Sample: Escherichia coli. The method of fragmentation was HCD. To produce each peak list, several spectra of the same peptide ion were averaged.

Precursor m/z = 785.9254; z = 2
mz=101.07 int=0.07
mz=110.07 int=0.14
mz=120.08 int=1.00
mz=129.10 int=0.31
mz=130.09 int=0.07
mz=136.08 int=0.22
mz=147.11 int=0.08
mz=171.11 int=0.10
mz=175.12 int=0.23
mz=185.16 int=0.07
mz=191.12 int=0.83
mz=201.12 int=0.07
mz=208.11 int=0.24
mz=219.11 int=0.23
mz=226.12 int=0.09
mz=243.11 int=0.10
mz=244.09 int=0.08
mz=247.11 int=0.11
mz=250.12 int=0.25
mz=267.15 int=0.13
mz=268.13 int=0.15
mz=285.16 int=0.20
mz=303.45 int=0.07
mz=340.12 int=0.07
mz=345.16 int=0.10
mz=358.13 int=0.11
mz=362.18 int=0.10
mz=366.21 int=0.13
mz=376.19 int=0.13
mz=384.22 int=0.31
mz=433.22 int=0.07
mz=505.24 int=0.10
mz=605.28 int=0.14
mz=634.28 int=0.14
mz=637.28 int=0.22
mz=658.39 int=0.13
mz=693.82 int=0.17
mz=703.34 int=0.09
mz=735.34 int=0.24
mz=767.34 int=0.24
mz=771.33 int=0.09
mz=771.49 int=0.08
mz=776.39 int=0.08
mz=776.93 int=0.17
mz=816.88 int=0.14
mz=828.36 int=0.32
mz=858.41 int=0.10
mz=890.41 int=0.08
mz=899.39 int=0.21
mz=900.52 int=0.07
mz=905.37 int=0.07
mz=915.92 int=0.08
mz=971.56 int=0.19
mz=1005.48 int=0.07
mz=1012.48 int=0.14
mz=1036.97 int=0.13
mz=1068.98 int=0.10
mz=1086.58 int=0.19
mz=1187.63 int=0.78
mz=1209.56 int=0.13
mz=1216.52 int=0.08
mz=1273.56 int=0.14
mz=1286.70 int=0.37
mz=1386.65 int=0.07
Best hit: [Acetyl]-NKVTDAEIAEVLAR
Posterior probability: 70%
Also possible: NK[Acetyl]VTDAEIAEVLAR (prob. 30%)
The doubt is over which residue is modified.
Source protein: Chaperone protein ClpB (clpB, P63284) | Organism: Escherichia coli
Interpreted peaks, assuming the first: 175.12 (y1), 267.15 (b2-H2O), 268.13 (b2-NH3), 285.16 (b2), 366.21 (b3-H2O), 384.22 (b3), 658.39 (y6), 776.93 (parent-H2O^2), 900.52 (y8), 971.56 (y9), 1086.58 (y10), 1187.63 (y11), 1286.70 (y12)